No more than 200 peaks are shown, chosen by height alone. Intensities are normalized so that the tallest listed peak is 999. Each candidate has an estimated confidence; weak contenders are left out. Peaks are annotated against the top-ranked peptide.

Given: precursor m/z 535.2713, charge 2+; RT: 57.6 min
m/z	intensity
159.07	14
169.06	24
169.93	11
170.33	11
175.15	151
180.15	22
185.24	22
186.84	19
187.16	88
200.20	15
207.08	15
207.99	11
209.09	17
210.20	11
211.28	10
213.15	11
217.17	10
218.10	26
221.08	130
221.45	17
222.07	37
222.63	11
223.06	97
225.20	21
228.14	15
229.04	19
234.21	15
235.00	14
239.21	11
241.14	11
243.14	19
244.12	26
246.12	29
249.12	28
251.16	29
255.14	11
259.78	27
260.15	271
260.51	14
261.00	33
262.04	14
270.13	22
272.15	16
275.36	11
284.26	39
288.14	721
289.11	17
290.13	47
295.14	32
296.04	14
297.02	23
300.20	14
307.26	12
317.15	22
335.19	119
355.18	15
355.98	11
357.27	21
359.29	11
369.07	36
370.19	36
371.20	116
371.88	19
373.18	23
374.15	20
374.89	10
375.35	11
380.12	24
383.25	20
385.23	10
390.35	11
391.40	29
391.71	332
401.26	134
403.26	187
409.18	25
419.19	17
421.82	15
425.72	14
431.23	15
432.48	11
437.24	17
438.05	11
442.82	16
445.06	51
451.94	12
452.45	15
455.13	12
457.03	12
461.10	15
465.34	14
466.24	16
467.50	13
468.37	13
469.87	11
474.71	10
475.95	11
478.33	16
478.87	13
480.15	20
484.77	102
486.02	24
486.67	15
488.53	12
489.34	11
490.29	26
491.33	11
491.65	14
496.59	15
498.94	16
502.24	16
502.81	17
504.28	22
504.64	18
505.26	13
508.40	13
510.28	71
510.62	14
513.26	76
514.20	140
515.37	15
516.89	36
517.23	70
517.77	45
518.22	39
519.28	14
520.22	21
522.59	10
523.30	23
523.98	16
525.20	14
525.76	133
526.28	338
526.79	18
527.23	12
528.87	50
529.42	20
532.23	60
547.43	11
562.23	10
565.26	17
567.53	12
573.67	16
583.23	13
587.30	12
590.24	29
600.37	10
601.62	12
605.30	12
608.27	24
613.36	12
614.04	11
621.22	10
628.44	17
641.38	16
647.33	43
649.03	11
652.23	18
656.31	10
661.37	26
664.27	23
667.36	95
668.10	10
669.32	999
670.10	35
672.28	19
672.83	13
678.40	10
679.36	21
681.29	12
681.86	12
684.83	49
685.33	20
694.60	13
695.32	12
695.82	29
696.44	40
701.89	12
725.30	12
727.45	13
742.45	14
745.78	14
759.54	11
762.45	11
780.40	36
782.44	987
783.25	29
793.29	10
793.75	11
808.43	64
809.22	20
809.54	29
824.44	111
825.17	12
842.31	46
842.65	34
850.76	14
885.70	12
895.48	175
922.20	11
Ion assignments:
175.15	y1 +R
290.13	y2 +D
403.26	y3 +I
532.23	y4 +E
669.32	y5 +H
335.19	y5++
782.44	y6 +L
391.71	y6++
484.77	y7++ +W
288.14	b2 +TW
401.26	b3 +L
667.36	b5 +HE
780.40	b6 +I
895.48	b7 +D
514.20	y4-H2O
270.13	b2-H2O
383.25	b3-H2O
520.22	b4-H2O
260.15	a2
373.18	a3
510.28	a4
526.28	precursor-H2O++
515.37	y4-H2O 13C
783.25	y6 13C
Best match: TWLHEIDR
Assignment confidence: 0.99
Modified residues: none
Elemental formula: C48H72N14O14
Error: -6.7 ppm
Explained intensity: 57%
Backbone bonds with an ion: 7 of 7
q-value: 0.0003
Protein: Uncharacterized protein (AB1Y20_011051, A0AB34IKP1)
Position in protein: 137-144
Protein's organism: Prymnesium parvum
Precursor neutral mass: 1068.528 Da
Stretches of unproven order: none

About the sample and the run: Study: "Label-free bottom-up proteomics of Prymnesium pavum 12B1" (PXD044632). The sample material stems from Prymnesium parvum. Sample details: strain: 12B1; material: lyophilized cell pellet; extract: tryptic peptides (urea/SDS lysate). Peptides were produced with trypsin as the protease. Recorded with CID fragmentation (instrument: Orbitrap Fusion). Fragment masses are of low resolution, good to about 0.5 m/z.